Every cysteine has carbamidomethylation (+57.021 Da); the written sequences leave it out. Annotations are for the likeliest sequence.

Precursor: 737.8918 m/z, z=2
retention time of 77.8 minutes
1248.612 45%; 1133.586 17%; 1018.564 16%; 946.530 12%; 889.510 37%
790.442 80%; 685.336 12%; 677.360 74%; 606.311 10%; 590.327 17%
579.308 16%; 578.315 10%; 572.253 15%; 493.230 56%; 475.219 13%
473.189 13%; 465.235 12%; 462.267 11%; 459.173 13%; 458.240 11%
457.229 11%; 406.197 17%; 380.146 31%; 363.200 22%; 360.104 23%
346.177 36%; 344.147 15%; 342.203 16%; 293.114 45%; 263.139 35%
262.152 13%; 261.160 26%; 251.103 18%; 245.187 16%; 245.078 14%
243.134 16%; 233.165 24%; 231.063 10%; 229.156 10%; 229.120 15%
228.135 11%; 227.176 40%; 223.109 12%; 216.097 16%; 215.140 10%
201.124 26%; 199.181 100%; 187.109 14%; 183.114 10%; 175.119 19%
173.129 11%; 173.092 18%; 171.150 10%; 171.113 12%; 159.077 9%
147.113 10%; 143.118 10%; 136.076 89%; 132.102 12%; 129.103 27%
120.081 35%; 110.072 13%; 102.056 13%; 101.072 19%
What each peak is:
175.119  y1 +R
262.152  y2 +S
363.200  y3 +T
462.267  y4 +V
590.327  y5 +Q
677.360  y6 +S
790.442  y7 +L
889.510  y8 +V
1018.564  y9 +E
1133.586  y10 +D
1248.612  y11 +D
227.176  b2 +LL
342.203  b3 +D
457.229  b4 +D
685.336  b6 +EV
346.177  y3-NH3
199.181  a2
344.147  internal LDD
360.104  internal DDE
459.173  internal DDEV
473.189  internal LDDE
101.072  Q immonium
102.056  E immonium
Putative peptide: LLDDEVLSQVTSR, very strong, 99%
Matched intensity: 46%
Cleavages seen: 11 of 12
Organism: Marchantia polymorpha
Observed mass: 1473.769 Da
Residues whose order the peaks leave open: none

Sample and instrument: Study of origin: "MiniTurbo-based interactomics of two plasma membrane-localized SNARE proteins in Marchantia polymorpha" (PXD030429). The sample originates from Marchantia polymorpha. Enzymatic digestion was performed using trypsin. Tandem mass spectra were obtained on Q Exactive by means of HCD fragmentation.